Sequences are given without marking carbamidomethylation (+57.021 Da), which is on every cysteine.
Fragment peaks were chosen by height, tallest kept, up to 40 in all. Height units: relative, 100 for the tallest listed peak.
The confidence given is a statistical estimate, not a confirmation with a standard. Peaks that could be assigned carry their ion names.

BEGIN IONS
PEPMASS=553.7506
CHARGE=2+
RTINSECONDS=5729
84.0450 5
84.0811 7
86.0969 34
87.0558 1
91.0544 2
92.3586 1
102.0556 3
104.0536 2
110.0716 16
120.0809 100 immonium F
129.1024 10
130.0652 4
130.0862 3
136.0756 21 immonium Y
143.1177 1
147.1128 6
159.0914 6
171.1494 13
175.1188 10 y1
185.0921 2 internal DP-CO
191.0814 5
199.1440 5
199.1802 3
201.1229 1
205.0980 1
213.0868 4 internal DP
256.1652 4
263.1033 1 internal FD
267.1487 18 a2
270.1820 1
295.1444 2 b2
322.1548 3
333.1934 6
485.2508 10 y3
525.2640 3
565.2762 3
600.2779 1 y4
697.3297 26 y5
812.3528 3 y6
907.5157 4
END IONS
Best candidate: FFDPDFYR, confident, 99%
Elemental formula: C55H67N11O14 | Calculated monoisotopic mass: 1105.4869 Da | Precursor error: -0.2 ppm | Share of listed intensity explained: 57% | Backbone bonds with an ion: 5 of 7 | Taxon: Glycine max | Order taken from the database: F6-Y7

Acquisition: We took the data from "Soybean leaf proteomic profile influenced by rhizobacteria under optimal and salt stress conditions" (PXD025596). Taxonomy: Glycine max. Experimental condition: material: leaf; setting: growth chamber, vermiculite; time: 28 days after planting. Protease for the digest: trypsin. The mass spectrometer was Q Exactive HF.